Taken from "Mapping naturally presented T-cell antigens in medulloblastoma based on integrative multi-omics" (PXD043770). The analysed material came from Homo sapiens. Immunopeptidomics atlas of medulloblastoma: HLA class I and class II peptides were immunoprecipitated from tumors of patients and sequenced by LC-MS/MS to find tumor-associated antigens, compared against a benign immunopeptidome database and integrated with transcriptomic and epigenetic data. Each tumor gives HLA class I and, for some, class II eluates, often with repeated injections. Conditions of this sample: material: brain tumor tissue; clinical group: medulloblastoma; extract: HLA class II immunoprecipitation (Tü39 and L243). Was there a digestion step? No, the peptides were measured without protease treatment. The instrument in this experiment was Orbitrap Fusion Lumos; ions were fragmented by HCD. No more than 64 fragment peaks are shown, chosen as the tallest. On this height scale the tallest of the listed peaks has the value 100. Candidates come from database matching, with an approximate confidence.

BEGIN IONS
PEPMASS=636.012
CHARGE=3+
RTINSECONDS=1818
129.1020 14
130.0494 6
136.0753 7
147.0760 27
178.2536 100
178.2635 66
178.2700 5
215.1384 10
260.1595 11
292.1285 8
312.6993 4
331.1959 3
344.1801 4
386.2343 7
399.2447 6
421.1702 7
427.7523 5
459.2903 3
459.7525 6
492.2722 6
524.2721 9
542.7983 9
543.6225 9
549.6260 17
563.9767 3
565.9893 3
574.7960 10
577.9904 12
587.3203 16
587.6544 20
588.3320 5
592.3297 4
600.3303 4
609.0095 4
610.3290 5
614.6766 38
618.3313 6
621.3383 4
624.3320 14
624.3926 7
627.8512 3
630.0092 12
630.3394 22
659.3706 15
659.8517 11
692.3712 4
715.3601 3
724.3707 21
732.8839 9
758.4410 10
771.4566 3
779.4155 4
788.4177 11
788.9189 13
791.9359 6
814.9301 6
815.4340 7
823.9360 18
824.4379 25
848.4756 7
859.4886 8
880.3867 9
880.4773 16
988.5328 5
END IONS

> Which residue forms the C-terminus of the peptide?
Glutamine, Q.

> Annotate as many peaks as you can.
y1 +Q = 147.0760, y2 +L = 260.1595, y3 +A = 331.1959, y4 +K = 459.2903, y5 +E = 588.3320, y6 +A = 659.3706, y7 +V = 758.4410, y8 +T = 859.4886, y9 +E = 988.5328, b3 +RKN = 399.2447, b5 +PK = 624.3926, b5++ = 312.6993, b6 +F = 771.4566, b6++ = 386.2343, b7++ +M[Oxidation] = 459.7525, b8++ +E = 524.2721, b9++ +T = 574.7960, b10++ +V = 624.3320, b11++ +A = 659.8517, b12++ +E = 724.3707, b13++ +K = 788.4177, b14++ +A = 823.9360, b15++ +L = 880.4773, y1-NH3 = 130.0494, b12-H2O++ = 715.3601, b13-H2O++ = 779.4155, b14-H2O++ = 814.9301, precursor-CH4SO+++ = 614.6766, precursor-H2O+++ = 630.0092, precursor-NH3+++ = 630.3394, b13++ isotope = 788.9189, b14-H2O++ isotope = 815.4340, b14++ isotope = 824.4379

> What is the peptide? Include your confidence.
  RKNPKFM[Oxidation]ETVAEKALQ [99%]